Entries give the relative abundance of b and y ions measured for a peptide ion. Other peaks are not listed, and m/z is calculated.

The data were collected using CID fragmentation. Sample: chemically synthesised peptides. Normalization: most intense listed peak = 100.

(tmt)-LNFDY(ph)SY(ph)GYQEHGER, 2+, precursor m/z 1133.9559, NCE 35
343.2543=6.0 <b1>, 361.1830=6.0 <y3>, 457.2972=14.0 <b2>, 488.2176=2.0 <y8^2>, 498.2419=24.0 <y4>, 604.3656=16.0 <b3>,
609.7324=9.0 <y9^2>, 627.2845=9.0 <y5>, 719.3926=100.0 <b4>, 755.3431=14.0 <y6>, 832.2767=3.0 <y12^2>, 905.8109=5.0 <y13^2>,
918.4064=7.0 <y7>, 953.8680=2.0 <b12^2>, 962.4222=22.0 <b5>, 975.4279=22.0 <y8>, 982.3788=4.0 <b13^2>, 1046.9000=11.0 <b14^2>,
1049.4542=9.0 <b6>, 1218.4575=6.0 <y9>, 1292.4839=8.0 <b7>, 1305.4896=10.0 <y10>, 1349.5054=2.0 <b8>, 1512.5687=10.0 <b9>,
1548.5193=49.0 <y11>, 1640.6273=5.0 <b10>, 1663.5461=5.0 <y12>, 1769.6699=13.0 <b11>, 1810.6146=11.0 <y13>, 1906.7288=6.0 <b12>,
1924.6575=7.0 <y14>

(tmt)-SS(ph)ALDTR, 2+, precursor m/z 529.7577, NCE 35
175.1190=7.0 <y1>, 276.1666=100.0 <y2>, 288.1610=1.0 <y5^2>, 317.2022=1.0 <b1>, 391.1936=4.0 <y3>, 484.2006=6.0 <b2>,
504.2776=2.0 <y4>, 555.2377=1.0 <b3>, 575.3148=11.0 <y5>, 668.3218=6.0 <b4>, 742.3131=1.0 <y6>, 783.3487=69.0 <b5>,
884.3964=3.0 <b6>

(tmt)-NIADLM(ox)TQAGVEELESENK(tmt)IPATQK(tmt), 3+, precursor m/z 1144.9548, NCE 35
376.2757=8.3 <y1>, 457.2972=8.3 <b2>, 504.3343=4.2 <y2>, 528.3343=8.3 <b3>, 605.3820=8.3 <y3>, 622.4105=4.2 <y7^2>,
643.3613=45.8 <b4>, 679.4320=12.5 <y8^2>, 756.4453=16.7 <b5>, 773.4719=100.0 <y5>, 787.4693=20.8 <y10^2>, 851.9906=4.2 <y11^2>,
886.5559=16.7 <y6>, 903.4807=8.3 <b6>, 908.5327=8.3 <y12^2>, 973.0540=8.3 <y13^2>, 1037.5752=8.3 <y14^2>, 1115.6202=16.7 <y16^2>,
1203.6241=8.3 <b9>, 1215.1681=4.2 <y18^2>, 1265.6919=16.7 <y19^2>, 1274.1543=20.8 <b19^2>, 1330.6963=75.0 <b20^2>, 1339.2096=8.3 <y20^2>,
1357.8568=4.2 <y8>, 1359.7140=4.2 <b11>, 1395.7516=41.7 <y21^2>, 1414.7412=4.2 <b22^2>, 1453.2651=8.3 <y22^2>, 1488.7566=20.8 <b12>,
1529.2943=4.2 <b24^2>, 1545.3257=8.3 <y24^2>, 1573.9314=4.2 <y10>

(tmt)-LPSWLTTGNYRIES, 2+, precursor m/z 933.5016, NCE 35
343.2543=41.0 <b1>, 419.7063=1.0 <y7^2>, 440.3070=2.0 <b2>, 504.2776=4.0 <y4>, 527.3391=5.0 <b3>, 577.2960=2.0 <y10^2>,
667.3409=5.0 <y5>, 670.3357=5.0 <y11^2>, 713.4184=13.0 <b4>, 759.9169=18.0 <b11^2>, 762.3781=13.0 <y13^2>, 781.3839=5.0 <y6>,
816.4590=41.0 <b12^2>, 826.5024=33.0 <b5>, 838.4053=15.0 <y7>, 880.9803=91.0 <b13^2>, 939.4531=5.0 <y8>, 1028.5978=4.0 <b7>,
1040.5007=26.0 <y9>, 1085.6193=2.0 <b8>, 1153.5848=18.0 <y10>, 1199.6622=3.0 <b9>, 1339.6641=7.0 <y11>, 1362.7255=4.0 <b10>,
1426.6962=5.0 <y12>, 1523.7489=100.0 <y13>

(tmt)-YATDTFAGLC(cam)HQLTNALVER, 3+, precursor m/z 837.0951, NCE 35
304.1616=3.0 <y2>, 393.2336=4.0 <b1>, 401.7245=1.0 <y7^2>, 403.2299=6.0 <y3>, 458.2665=1.0 <y8^2>, 464.2707=6.0 <b2>,
516.3140=7.0 <y4>, 522.2958=2.0 <y9^2>, 565.3184=5.0 <b3>, 587.3511=10.0 <y5>, 590.8253=13.0 <y10^2>, 670.8406=18.0 <y11^2>,
680.3453=39.0 <b4>, 701.3940=18.0 <y6>, 727.3826=7.0 <y12^2>, 733.8504=18.0 <b11^2>, 755.8934=17.0 <y13^2>, 781.3929=24.0 <b5>,
797.8797=46.0 <b12^2>, 802.4418=48.0 <y7>, 854.4218=3.0 <b13^2>, 864.9462=2.0 <y15^2>, 904.9456=6.0 <b14^2>, 915.5258=100.0 <y8>,
928.4614=15.0 <b6>, 961.9670=12.0 <b15^2>, 972.9835=4.0 <y17^2>, 997.4856=18.0 <b16^2>, 999.4985=20.0 <b7>, 1023.5073=4.0 <y18^2>,
1043.5844=53.0 <y9>, 1054.0276=3.0 <b17^2>, 1056.5199=34.0 <b8>, 1059.0259=9.0 <y19^2>, 1103.5619=7.0 <b18^2>, 1168.0831=22.0 <b19^2>,
1169.6040=32.0 <b9>, 1180.6433=28.0 <y10>, 1329.6346=23.0 <b10>, 1340.6740=13.0 <y11>, 1453.7581=2.0 <y12>, 1466.6936=4.0 <b11>,
1510.7794=3.0 <y13>, 1581.8165=1.0 <y14>

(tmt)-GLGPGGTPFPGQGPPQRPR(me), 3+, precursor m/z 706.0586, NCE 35
286.1874=17.0 <y2>, 287.1917=26.0 <b1>, 382.7299=24.0 <y6^2>, 400.2757=36.0 <b2>, 411.2407=25.0 <y7^2>, 442.2885=2.0 <y3>,
457.2972=53.0 <b3>, 475.2700=5.0 <y8^2>, 503.7807=1.0 <y9^2>, 552.3071=76.0 <y10^2>, 554.3500=4.0 <b4>, 570.3470=2.0 <y4>,
611.3714=20.0 <b5>, 625.8412=4.0 <y11^2>, 667.3998=12.0 <y5>, 668.3929=33.0 <b6>, 674.3677=75.0 <y12^2>, 724.8915=3.0 <y13^2>,
753.4022=17.0 <y14^2>, 764.4526=14.0 <y6>, 769.4406=100.0 <b7>, 781.9130=3.0 <y15^2>, 821.4741=22.0 <y7>, 830.4393=69.0 <y16^2>,
858.9501=97.0 <y17^2>, 915.4921=33.0 <y18^2>, 915.9943=29.0 <b17^2>, 949.5327=6.0 <y8>, 964.5206=39.0 <b18^2>, 1006.5541=3.0 <y9>,
1013.5618=83.0 <b9>, 1103.6068=14.0 <y10>, 1167.6360=3.0 <b11>, 1295.6946=7.0 <b12>, 1347.7280=2.0 <y12>, 1352.7161=8.0 <b13>,
1674.8801=1.0 <b16>

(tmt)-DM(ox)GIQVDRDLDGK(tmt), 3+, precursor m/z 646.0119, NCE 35
345.1971=7.0 <b1>, 376.2757=2.0 <y1>, 433.2972=70.0 <y2>, 466.7718=43.0 <y6^2>, 524.2852=2.0 <y7^2>, 548.3242=8.0 <y3>,
549.2540=3.0 <b3>, 580.8002=5.0 <b8^2>, 638.3137=7.0 <b9^2>, 661.4082=7.0 <y4>, 662.3381=5.0 <b4>, 694.3907=2.0 <y10^2>,
722.9015=4.0 <y11^2>, 752.3692=100.0 <b11^2>, 776.4351=5.0 <y5>, 780.8799=1.0 <b12^2>, 790.3967=5.0 <b5>, 796.4192=12.0 <y12^2>,
889.4651=15.0 <b6>, 932.5363=1.0 <y6>, 1004.4920=12.0 <b7>

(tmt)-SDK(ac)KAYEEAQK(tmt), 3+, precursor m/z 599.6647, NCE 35
252.6708=2.0 <y2^2>, 288.1894=2.0 <y3^2>, 352.7107=2.0 <y4^2>, 365.7185=16.0 <b4^2>, 376.2757=70.0 <y1>, 401.2370=18.0 <b5^2>,
417.2319=4.0 <y5^2>, 432.2292=5.0 <b2>, 482.7687=57.0 <b6^2>, 498.7636=11.0 <y6^2>, 504.3343=95.0 <y2>, 534.2822=6.0 <y7^2>,
547.2900=59.0 <b7^2>, 575.3714=55.0 <y3>, 602.3347=2.0 <b3>, 611.8113=34.0 <b8^2>, 647.3298=100.0 <b9^2>, 683.3824=2.0 <y9^2>,
704.4140=47.0 <y4>, 711.3591=51.0 <b10^2>, 730.4297=14.0 <b4>, 740.8959=2.0 <y10^2>, 801.4668=16.0 <b5>, 833.4566=35.0 <y5>,
964.5301=8.0 <b6>, 996.5200=9.0 <y6>, 1067.5570=3.0 <y7>, 1093.5728=5.0 <b7>

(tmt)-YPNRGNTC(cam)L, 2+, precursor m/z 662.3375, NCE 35
292.1326=5.0 <y2>, 380.7188=7.0 <b4^2>, 393.1802=45.0 <y3>, 409.2296=2.0 <b5^2>, 417.6980=4.0 <y7^2>, 466.2510=7.0 <b6^2>,
490.2863=4.0 <b2>, 507.2232=5.0 <y4>, 516.7748=7.0 <b7^2>, 564.2446=1.0 <y5>, 596.7902=33.0 <b8^2>, 604.3292=7.0 <b3>,
720.3458=2.0 <y6>, 760.4304=5.0 <b4>, 817.4518=4.0 <b5>, 834.3887=2.0 <y7>, 931.4414=100.0 <y8>, 1032.5424=2.0 <b7>

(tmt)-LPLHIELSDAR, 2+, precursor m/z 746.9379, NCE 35
246.1561=29.0 <y2>, 343.2543=37.0 <b1>, 345.6745=3.0 <y6^2>, 361.1830=1.0 <y3>, 440.3070=1.0 <b2>, 448.2150=2.0 <y4>,
466.7920=4.0 <b6^2>, 470.7460=2.0 <y8^2>, 523.3340=4.0 <b7^2>, 527.2880=1.0 <y9^2>, 553.3911=6.0 <b3>, 561.2991=11.0 <y5>,
566.8500=1.0 <b8^2>, 575.8144=10.0 <y10^2>, 624.3635=5.0 <b9^2>, 659.8820=8.0 <b10^2>, 690.3417=24.0 <y6>, 803.4258=18.0 <y7>,
932.5767=14.0 <b6>, 940.4847=8.0 <y8>, 1045.6608=4.0 <b7>, 1053.5687=8.0 <y9>, 1132.6927=3.0 <b8>, 1150.6215=100.0 <y10>,
1247.7197=57.0 <b9>, 1318.7568=5.0 <b10>

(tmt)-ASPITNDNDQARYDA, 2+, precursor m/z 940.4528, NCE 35
301.2073=4.2 <b1>, 388.2393=8.3 <b2>, 598.3762=8.3 <b4>, 699.4238=4.2 <b5>, 723.3420=37.5 <y6>, 756.8839=8.3 <b12^2>,
813.4668=8.3 <b6>, 838.3690=8.3 <y7>, 895.9290=100.0 <b14^2>, 928.4937=20.8 <b7>, 952.4119=25.0 <y8>, 1157.5636=33.3 <b9>,
1492.6663=8.3 <y13>

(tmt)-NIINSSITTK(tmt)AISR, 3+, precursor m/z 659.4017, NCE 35
262.1510=4.8 <y2>, 344.2131=28.6 <b1>, 375.2350=4.8 <y3>, 402.2687=6.3 <y5^2>, 446.2722=7.9 <y4>, 452.7925=4.8 <y6^2>,
457.2972=28.6 <b2>, 503.3163=12.7 <y7^2>, 559.8584=11.1 <y8^2>, 570.3813=28.6 <b3>, 603.3744=14.3 <y9^2>, 646.8904=27.0 <y10^2>,
684.4242=17.5 <b4>, 703.9119=20.6 <y11^2>, 760.4539=60.3 <y12^2>, 765.9664=39.7 <b10^2>, 771.4562=9.5 <b5>, 801.4850=27.0 <b11^2>,
803.5300=7.9 <y5>, 816.9959=44.4 <y13^2>, 858.4882=36.5 <b6>, 901.5430=100.0 <b13^2>, 904.5778=12.7 <y6>, 971.5723=9.5 <b7>,
1005.6254=15.9 <y7>, 1072.6200=4.8 <b8>, 1118.7095=6.3 <y8>, 1173.6677=1.6 <b9>, 1205.7415=3.2 <y9>, 1292.7736=4.8 <y10>,
1406.8164=4.8 <y11>

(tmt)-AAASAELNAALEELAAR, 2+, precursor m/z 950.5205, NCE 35
301.2073=26.0 <b1>, 317.1932=3.0 <y3>, 372.2444=47.0 <b2>, 430.2773=28.0 <y4>, 443.2816=51.0 <b3>, 529.2855=4.0 <y10^2>,
530.3136=41.0 <b4>, 559.3198=38.0 <y5>, 585.8275=1.0 <y11^2>, 601.3507=34.0 <b5>, 688.3624=17.0 <y6>, 729.3834=6.0 <y14^2>,
730.3933=100.0 <b6>, 801.4465=22.0 <y7>, 843.4774=55.0 <b7>, 872.4836=38.0 <y8>, 943.5208=19.0 <y9>, 957.5203=28.0 <b8>,
1028.5574=43.0 <b9>, 1057.5636=69.0 <y10>, 1099.5945=46.0 <b10>, 1170.6477=79.0 <y11>, 1212.6786=25.0 <b11>, 1299.6903=53.0 <y12>,
1341.7212=34.0 <b12>, 1370.7274=52.0 <y13>, 1457.7594=76.0 <y14>, 1470.7638=25.0 <b13>, 1528.7965=54.0 <y15>, 1583.8478=13.0 <b14>,
1599.8336=63.0 <y16>, 1654.8849=10.0 <b15>, 1725.9220=17.0 <b16>

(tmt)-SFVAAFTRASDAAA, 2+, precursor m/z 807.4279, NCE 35
317.2022=3.0 <b1>, 464.2707=6.0 <b2>, 555.3189=4.0 <b8^2>, 563.3391=7.0 <b3>, 590.8375=2.0 <b9^2>, 634.3762=12.0 <b4>,
649.3304=8.0 <y13^2>, 661.3264=2.0 <y7>, 691.8669=100.0 <b11^2>, 705.4133=17.0 <b5>, 727.3855=28.0 <b12^2>, 762.3741=53.0 <y8>,
852.4817=6.0 <b6>, 909.4424=4.0 <y9>, 953.5294=2.0 <b7>, 980.4796=8.0 <y10>, 1051.5167=10.0 <y11>, 1109.6305=1.0 <b8>,
1150.5851=4.0 <y12>, 1297.6536=4.0 <y13>